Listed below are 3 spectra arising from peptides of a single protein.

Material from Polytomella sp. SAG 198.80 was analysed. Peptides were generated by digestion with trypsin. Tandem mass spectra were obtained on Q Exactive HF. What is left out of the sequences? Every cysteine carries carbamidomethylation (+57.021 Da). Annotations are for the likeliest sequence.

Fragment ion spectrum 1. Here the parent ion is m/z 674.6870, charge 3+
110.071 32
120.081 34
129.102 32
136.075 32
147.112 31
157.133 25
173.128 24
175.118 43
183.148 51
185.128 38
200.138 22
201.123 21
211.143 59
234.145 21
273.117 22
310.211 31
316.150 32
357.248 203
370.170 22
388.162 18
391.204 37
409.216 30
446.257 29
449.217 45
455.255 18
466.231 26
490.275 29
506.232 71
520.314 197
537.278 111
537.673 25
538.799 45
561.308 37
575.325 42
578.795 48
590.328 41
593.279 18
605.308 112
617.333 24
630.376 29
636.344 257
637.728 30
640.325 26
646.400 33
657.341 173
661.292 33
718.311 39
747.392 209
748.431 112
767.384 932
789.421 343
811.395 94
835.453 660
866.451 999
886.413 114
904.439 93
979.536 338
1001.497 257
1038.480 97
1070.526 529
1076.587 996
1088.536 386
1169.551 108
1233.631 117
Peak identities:
y7	835.453
b11-H2O	1070.526
b11	1088.536
b8	789.421
b10	1001.497
y3	357.248
y4	520.314
y11	1233.631
y6	748.431
b6	575.325
b2	185.128
int PHVDPD	661.292
int SLD	316.150
Imm-Y	136.075
Imm-H	110.071
y1-H2O	129.102
y1	147.112
a2	157.133
Rank 1: LAVGPHVDPDSVSLDYPIK, probability 99%
Apparently also in the isolation window: ASNPLVMVQAYR (2+, m/z 674.85): y1 175.118, b3 273.117, b4 370.170, y3 409.216, y4 537.278, y5 636.344, y6 767.384, y7 866.451, y8 979.536, y9 1076.587

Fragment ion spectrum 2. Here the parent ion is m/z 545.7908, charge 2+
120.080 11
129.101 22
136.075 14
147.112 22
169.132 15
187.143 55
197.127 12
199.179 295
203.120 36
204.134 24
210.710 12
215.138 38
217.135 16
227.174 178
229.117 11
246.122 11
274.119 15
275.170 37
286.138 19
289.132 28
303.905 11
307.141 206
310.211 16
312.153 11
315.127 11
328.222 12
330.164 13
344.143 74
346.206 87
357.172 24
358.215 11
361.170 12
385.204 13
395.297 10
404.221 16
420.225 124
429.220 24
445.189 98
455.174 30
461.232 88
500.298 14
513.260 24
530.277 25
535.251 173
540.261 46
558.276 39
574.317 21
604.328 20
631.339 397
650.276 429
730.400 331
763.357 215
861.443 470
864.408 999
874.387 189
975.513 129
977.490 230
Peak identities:
y7	864.408
y5	650.276
a2	199.179
y8	977.490
y6	763.357
y2	307.141
b2	227.174
y4	535.251
y3	420.225
int TIDD	445.189
int IDD	344.143
int LT-CO	187.143
int LT	215.138
y2-H2O	289.132
y1-H2O	129.101
y1	147.112
b3-H2O	310.211
int LC	274.119
int TID	330.164
b3	328.222
int LT-H2O	197.127
int TID-H2O	312.153
int ID	229.117
Rank 1: ILTIDDLCK, probability 99%

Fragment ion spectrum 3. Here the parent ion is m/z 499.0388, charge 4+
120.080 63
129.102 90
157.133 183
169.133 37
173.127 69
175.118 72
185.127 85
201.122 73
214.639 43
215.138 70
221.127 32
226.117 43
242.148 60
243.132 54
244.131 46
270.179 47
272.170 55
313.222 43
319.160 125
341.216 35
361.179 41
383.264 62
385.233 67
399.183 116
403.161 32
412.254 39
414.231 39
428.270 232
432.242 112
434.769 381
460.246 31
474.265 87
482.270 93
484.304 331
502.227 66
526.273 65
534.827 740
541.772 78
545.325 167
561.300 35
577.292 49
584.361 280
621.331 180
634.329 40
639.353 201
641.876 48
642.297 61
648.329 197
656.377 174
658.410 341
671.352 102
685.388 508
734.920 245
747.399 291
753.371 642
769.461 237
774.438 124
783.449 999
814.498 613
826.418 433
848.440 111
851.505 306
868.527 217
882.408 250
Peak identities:
y9(2+)	534.827
y12(2+)	685.388
b8	826.418
y7(2+)	434.769
y8(2+)	484.304
y7-NH3	851.505
y10(2+)	584.361
y13(2+)	734.920
y6	769.461
y3	428.270
y7	868.527
y5-NH3	639.353
a2	157.133
y5	656.377
b15-H2O(2+)	774.438
int PVSD	399.183
int LDRP	482.270
b2	185.127
int VT	201.122
y1	175.118
int VT-CO	173.127
y6(2+)	385.233
y4-NH3	526.273
y2	272.170
y11(2+)	641.876
y3(2+)	214.639
int KPVS	412.254
Rank 1: ALDKPVSDVTVVILDRPR, probability 99%

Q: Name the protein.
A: Fructose-bisphosphatase (PPAR00522_LOCUS13262, A0A7S0V5S2, Polytomella parva).

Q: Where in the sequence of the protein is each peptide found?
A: LAVGPHVDPDSVSLDYPIK (99-117), ALDKPVSDVTVVILDRPR (126-143), ILTIDDLCK (230-238).

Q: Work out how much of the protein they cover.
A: Covered residues: 46/312 (15%).